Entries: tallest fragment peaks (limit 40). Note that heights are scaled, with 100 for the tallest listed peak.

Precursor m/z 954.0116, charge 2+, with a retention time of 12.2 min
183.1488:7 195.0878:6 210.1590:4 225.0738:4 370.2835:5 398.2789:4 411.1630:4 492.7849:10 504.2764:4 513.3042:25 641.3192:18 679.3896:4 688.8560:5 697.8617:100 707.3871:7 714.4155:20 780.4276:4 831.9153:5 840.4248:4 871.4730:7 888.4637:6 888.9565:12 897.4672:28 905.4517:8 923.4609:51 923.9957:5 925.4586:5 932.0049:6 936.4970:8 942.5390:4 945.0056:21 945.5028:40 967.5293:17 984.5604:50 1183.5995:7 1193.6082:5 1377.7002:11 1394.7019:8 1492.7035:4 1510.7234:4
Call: KVAVDGHTDNRPIRSEL
Confidence: 99%
Modified residues: none; Calculated monoisotopic mass: 1906.0021 Da; Backbone bonds with an ion: 9 of 16; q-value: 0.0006; Source protein: Putative Outer membrane protein, OmpA/MotB family (NITMOv2_0198, A0A0K2G6R5); Protein positions: 337-353; Organism: Nitrospira moscoviensis; Precursor neutral mass: 1906.009 Da
Assigned peaks:
195.0878 → internal GH
210.1590 → b2-H2O
370.2835 → a4
398.2789 → b4
411.1630 → internal DGHT
492.7849 → y8++
504.2764 → y4
513.3042 → b5
679.3896 → a7
688.8560 → y12-H2O++
697.8617 → y12++
707.3871 → b7
714.4155 → y6
780.4276 → b14++
831.9153 → y15-NH3++
840.4248 → y15++
888.4637 → b16++
905.4517 → b9-H2O
923.4609 → b9
945.0056 → p-H2O++
945.5028 → p-NH3++
967.5293 → y8-NH3
984.5604 → y8
1183.5995 → y10-NH3
1193.6082 → b11
1377.7002 → y12-NH3
1394.7019 → y12
1492.7035 → y13-NH3

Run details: Organism: Nitrospira moscoviensis. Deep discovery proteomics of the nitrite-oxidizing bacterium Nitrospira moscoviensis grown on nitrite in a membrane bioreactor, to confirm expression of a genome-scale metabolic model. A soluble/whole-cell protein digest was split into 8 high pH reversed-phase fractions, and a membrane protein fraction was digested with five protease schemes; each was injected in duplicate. The sample: strain: M-1; genome: NZ_CP011801.1; material: cells; medium: NOB mineral salts medium with nitrite; setting: membrane bioreactor, steady state; extract: membrane protein fraction (DDM solubilised). Enzyme: chymotrypsin. Measured on Q Exactive.